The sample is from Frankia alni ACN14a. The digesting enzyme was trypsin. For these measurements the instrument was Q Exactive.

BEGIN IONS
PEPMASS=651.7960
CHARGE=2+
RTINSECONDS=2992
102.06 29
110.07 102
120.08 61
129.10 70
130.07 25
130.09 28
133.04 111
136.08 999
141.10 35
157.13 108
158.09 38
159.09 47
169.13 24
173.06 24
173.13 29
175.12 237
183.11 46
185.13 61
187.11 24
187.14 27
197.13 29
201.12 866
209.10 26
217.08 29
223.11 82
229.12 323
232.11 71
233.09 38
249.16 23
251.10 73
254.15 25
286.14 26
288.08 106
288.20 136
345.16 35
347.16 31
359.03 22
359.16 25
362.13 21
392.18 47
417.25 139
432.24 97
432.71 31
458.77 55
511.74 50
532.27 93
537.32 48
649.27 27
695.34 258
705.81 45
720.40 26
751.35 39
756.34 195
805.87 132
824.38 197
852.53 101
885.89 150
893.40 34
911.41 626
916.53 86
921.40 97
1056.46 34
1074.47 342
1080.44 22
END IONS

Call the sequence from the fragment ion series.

The precursor has m/z 651.7960 and charge 2+, which gives a neutral mass of 1301.577 Da.

y series read C-terminus first; origin at water plus a proton (19.018):
y1 175.12: +156.10 = R
y2 288.20: +113.08 = L/I
y3 417.25: +129.05 = E
y4 532.27: +115.02 = D
y5 695.34: +163.07 = Y
y6 824.38: +129.04 = E
y7 911.41: +87.03 = S
y8 1074.47: +163.06 = Y
Step from the last y ion to MH+: 228.11 = a gap consistent with D + L/I, or E + V

The b ions, taken from the N-terminus, build up from a proton (1.007):
b2 229.12: +228.11 = a gap consistent with D + L/I, or E + V, or M + P
b3 392.18: +163.06 = Y

From these steps alone: [228.11 Da]YSEYDELR. L = Leu or Ile.

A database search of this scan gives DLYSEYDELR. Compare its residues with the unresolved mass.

- DL: calculated 228.111, observed 228.11
Total: 1301.578 Da calculated, 1301.577 Da from the precursor.

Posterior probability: 99%
Peaks accounted for:
mz,ion
102.06,Imm-E
136.08,Imm-Y
158.09,y1-NH3
175.12,y1
201.12,a2
217.08,internal SE
223.11,internal YS-CO
229.12,b2
233.09,internal YS-H2O
251.10,internal YS
288.20,y2
392.18,b3
417.25,y3
532.27,y4
695.34,y5
824.38,y6
893.40,y7-H2O
911.41,y7
1056.46,y8-H2O
1074.47,y8